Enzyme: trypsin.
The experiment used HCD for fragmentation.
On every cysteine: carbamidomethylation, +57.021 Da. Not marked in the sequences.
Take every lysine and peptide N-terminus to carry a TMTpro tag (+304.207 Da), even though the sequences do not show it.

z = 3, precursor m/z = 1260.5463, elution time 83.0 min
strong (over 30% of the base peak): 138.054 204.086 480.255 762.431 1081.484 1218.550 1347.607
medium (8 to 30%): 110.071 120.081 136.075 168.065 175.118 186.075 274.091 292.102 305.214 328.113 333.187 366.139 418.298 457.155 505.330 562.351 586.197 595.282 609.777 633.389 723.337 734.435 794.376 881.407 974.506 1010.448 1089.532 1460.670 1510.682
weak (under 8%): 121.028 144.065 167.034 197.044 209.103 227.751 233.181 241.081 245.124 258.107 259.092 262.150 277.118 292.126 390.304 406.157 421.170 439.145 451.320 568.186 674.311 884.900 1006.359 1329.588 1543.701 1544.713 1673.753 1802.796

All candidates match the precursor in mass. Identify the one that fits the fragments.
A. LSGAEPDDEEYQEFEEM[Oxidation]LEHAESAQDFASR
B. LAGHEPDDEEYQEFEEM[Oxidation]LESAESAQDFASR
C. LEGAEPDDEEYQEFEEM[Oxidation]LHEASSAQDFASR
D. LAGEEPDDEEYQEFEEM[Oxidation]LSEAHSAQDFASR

Answer: A

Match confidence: highly likely, 90%
Peak identities:
  175.118 y1+
  262.150 y2+
  333.187 y3+
  480.255 y4+
  595.282 y5+
  723.337 y6+
  794.376 y7+
  881.407 y8+
  1010.448 y9+
  1081.484 y10+
  1218.550 y11+
  609.777 y11++
  1460.670 y13+
  418.298 b1+
  505.330 b2+
  562.351 b3+
  633.389 b4+
  762.431 b5+
  974.506 b7+
  1089.532 b8+
  1347.607 b10+
  1510.682 b11+
  245.124 y2-NH3+
  1543.701 y14-CH4SO+
  390.304 a1+
  734.435 a5+
  209.103 internal HA
  241.081 internal EE-H2O
  258.107 internal QE
  259.092 internal EE
  277.118 internal EF
  292.126 internal YQ
  328.113 internal PDD
  406.157 internal EFE
  421.170 internal EYQ
  457.155 internal EPDD
  586.197 internal PDDEE
  110.071 immonium H
  120.081 immonium F
  136.075 immonium Y
  305.214 whole tag
  1544.713 y14-CH4SO+ isotope